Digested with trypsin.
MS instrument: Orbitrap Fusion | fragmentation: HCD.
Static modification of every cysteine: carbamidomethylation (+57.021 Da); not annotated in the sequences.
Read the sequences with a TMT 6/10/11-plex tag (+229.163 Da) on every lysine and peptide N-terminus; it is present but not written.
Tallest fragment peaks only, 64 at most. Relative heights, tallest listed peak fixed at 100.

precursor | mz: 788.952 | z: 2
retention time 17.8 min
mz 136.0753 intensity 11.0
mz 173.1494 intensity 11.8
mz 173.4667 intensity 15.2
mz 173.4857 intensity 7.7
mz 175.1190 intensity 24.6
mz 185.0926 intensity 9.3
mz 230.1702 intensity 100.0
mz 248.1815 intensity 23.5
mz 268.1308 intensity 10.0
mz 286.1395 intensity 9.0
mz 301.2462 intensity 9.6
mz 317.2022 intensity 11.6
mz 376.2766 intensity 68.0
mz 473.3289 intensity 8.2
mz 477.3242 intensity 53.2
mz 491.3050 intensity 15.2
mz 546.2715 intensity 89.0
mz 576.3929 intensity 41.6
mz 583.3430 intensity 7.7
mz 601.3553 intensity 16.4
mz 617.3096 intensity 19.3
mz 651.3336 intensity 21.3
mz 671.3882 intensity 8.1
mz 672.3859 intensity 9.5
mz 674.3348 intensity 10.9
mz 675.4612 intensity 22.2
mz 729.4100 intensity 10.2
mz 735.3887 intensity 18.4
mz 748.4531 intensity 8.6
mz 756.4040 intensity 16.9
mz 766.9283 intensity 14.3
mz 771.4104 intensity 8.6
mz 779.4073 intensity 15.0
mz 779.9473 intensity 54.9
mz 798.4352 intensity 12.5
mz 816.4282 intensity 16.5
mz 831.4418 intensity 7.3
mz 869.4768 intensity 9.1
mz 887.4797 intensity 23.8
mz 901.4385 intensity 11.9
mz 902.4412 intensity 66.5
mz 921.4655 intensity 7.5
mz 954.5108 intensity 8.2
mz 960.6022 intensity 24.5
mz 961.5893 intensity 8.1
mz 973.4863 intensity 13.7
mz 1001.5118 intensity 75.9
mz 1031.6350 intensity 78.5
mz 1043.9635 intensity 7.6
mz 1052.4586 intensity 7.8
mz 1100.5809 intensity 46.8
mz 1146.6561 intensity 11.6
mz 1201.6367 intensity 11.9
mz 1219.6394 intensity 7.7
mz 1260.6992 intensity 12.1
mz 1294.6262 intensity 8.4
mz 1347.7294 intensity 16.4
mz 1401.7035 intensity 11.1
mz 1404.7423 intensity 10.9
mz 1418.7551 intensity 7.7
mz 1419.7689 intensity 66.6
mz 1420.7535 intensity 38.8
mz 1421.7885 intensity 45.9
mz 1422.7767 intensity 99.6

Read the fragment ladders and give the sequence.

A precursor at m/z 788.952 with charge 2+ means a neutral mass of 1575.889 Da.

y ions: C-terminus first, starting mass water plus a proton (19.018):
y1 376.2766: +357.2588 = K(+229.16)
y2 477.3242: +101.0476 = T
y3 576.3929: +99.0687 = V
y4 675.4612: +99.0683 = V
y? 960.6022: +285.1410 = a gap consistent with E + R, or V + W
y? 1031.6350: +71.0328 = A
y? 1146.6561: +115.0211 = D
y? 1260.6992: +114.0431 = N
From the last y ion up to MH+: 316.20 = S with the terminal +229.16

The b series is read from the N-terminus and starts from a proton (1.007):
b1 317.2022: +316.1949 = S with the terminal +229.16
b3 546.2715: +229.0693 = a gap consistent with D + N
b4 617.3096: +71.0381 = A
b5 674.3348: +57.0252 = G
b7 902.4412: +228.1064 = a gap consistent with D + L/I, or E + V, or M + P
b8 1001.5118: +99.0706 = V
b9 1100.5809: +99.0691 = V
b10 1201.6367: +101.0558 = T
Subtract the last b ion from the whole peptide (MH+, less water): 357.25 = K(+229.16)

These singly charged ions give only part of the sequence: SNDAG{228.1064}VVTK.

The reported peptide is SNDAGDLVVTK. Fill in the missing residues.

The gap of 228.1064 is DL, calculated 228.111.
Whole peptide: calculated 1575.887 Da, measured 1575.889.

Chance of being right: 0.99
Interpreted peaks:
ion	m/z
tag ion	230.1702
int(GDL)	286.1395
b1	317.2022
y1	376.2766
y2	477.3242
b3	546.2715
y3	576.3929
b4	617.3096
b5	674.3348
y4	675.4612
prec-H2O++	779.9473
b7	902.4412
y7	960.6022
b8	1001.5118
y8	1031.6350
b9	1100.5809
y9	1146.6561
b10	1201.6367
y10	1260.6992